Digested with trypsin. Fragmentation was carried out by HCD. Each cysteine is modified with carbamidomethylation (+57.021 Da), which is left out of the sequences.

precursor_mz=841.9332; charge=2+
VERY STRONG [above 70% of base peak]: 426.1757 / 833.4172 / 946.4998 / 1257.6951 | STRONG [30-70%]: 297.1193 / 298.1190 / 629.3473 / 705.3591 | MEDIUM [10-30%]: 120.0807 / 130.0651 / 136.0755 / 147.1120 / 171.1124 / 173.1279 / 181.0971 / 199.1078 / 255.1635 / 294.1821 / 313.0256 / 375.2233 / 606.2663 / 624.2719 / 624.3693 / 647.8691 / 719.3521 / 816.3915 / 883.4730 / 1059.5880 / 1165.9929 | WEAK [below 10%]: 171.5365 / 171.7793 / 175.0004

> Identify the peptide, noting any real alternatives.
(pyro)-QWQPTLLQAMQVEK (0.99)

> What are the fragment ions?
147.1120 [y1] | 171.1124 [int PT-CO] | 181.0971 [int PT-H2O] | 199.1078 [int PT] | 298.1190 [b2] | 375.2233 [y3] | 426.1757 [b3] | 606.2663 [b5-H2O] | 624.2719 [b5] | 624.3693 [int PTLLQA] | 629.3473 [y11²⁺] | 705.3591 [y6] | 719.3521 [b6-H2O] | 816.3915 [y7-NH3] | 833.4172 [y7] | 946.4998 [y8] | 1059.5880 [y9] | 1257.6951 [y11]

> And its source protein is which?
TATA box-binding protein-associated factor RNA polymerase I subunit C (TAF1C, Q15572), residues 324 to 337.

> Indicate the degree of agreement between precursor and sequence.
Taking 841.9322 as the calculated m/z, the error equals +1.2 ppm.

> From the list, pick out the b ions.
b2, b3 and b5.